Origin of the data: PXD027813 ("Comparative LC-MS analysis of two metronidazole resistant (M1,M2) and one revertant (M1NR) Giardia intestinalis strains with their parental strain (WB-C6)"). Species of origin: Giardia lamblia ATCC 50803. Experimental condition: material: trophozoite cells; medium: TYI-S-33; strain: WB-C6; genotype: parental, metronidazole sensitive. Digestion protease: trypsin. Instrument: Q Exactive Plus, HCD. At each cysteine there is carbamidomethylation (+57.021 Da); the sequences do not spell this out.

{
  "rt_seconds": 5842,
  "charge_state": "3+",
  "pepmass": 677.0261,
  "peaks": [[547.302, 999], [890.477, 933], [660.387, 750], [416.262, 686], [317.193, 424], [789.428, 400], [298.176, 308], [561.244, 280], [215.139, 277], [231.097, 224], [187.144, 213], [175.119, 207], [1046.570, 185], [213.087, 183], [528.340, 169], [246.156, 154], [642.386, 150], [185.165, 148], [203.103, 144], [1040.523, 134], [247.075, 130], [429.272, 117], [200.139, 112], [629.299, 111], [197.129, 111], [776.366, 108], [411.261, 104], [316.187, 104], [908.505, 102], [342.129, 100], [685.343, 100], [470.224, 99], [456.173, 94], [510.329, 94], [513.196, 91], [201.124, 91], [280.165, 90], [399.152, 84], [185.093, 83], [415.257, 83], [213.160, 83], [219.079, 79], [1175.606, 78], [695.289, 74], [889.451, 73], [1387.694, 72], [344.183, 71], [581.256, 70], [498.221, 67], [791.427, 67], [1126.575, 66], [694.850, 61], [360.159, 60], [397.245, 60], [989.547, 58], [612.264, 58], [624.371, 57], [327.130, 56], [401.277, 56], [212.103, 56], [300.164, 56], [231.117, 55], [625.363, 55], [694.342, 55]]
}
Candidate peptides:
1) LTTLVNPDEGVTELMVAAR	0.99
Mods: none | Calculated monoisotopic mass: 2028.0561 Da | Intensity explained: 83% | Bond coverage: 16 of 18 | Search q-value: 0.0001 | From protein: Ankyrin repeat protein 1 (GL50803_0015410, A0A644F070) | Taxon: Giardia intestinalis | Order taken from the database: L1-T2, P7-D8
Interpreted peaks: 175.119 is y1; 246.156 is y2; 317.193 is y3; 416.262 is y4; 547.302 is y5; 660.387 is y6; 789.428 is y7; 890.477 is y8; 989.547 is y9; 1046.570 is y10; 1175.606 is y11; 1387.694 is y13; 694.342 is y13++; 215.139 is b2; 316.187 is b3; 429.272 is b4; 528.340 is b5; 642.386 is b6; 1040.523 is b10; 300.164 is y3-NH3; 685.343 is y13-H2O++; 197.129 is b2-H2O; 298.176 is b3-H2O; 411.261 is b4-H2O; 510.329 is b5-H2O; 624.371 is b6-H2O; 187.144 is a2; 401.277 is a4; 185.093 is internal PD-CO; 185.165 is internal LV-CO; 201.124 is internal VT; 203.103 is internal TT; 212.103 is internal NP; 213.087 is internal PD; 213.160 is internal LV; 231.097 is internal TE; 231.117 is internal MV; 327.130 is internal NPD; 342.129 is internal PDE; 344.183 is internal TEL; 399.152 is internal PDEG; 415.257 is internal TTLV; 456.173 is internal NPDE; 498.221 is internal PDEGV; 694.850 is y13++ iso1